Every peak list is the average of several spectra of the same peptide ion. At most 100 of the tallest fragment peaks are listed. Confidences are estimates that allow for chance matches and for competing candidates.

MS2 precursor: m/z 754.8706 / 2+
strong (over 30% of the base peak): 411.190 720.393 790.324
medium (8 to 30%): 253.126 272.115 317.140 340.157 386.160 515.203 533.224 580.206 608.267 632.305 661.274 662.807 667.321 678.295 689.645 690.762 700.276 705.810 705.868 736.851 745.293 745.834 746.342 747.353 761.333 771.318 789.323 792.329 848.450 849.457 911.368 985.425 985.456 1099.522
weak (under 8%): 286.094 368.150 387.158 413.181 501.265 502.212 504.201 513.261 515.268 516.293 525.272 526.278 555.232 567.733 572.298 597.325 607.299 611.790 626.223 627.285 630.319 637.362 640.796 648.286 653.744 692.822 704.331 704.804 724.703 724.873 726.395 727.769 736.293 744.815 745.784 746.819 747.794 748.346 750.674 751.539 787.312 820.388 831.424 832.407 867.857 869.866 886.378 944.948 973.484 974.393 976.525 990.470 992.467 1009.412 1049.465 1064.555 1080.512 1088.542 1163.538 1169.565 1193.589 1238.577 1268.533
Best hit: ASASSEQQPVIASPH
Assignment confidence: very strong
Modifications: none
Formula: C63H101N19O24
Calculated mass: 1507.7267 Da
Share of listed intensity explained: 40%
Bond coverage: 9 of 14
Residues whose order the peaks leave open: A1-S4, S5-E6, P14-H15
Annotated peaks: y2 (253.126); y3 (340.157); y4 (411.190); y7 (720.393); y8 (848.450); y9 (976.525); b4 (317.140); b6 (533.224); b7 (661.274); b8 (789.323); b9 (886.378); b10 (985.456); b12 (1169.565); y8-NH3 (831.424); y10-NH3 (1088.542); y13-NH3++ (667.321); b5-H2O (386.160); b6-H2O (515.203); b8-H2O (771.318); b11-H2O (1080.512); b13-H2O (1238.577); a8 (761.333); p-H2O++ (745.834); p-NH3++ (746.342)

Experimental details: Source organism: Zea mays. Dissociation method: CID.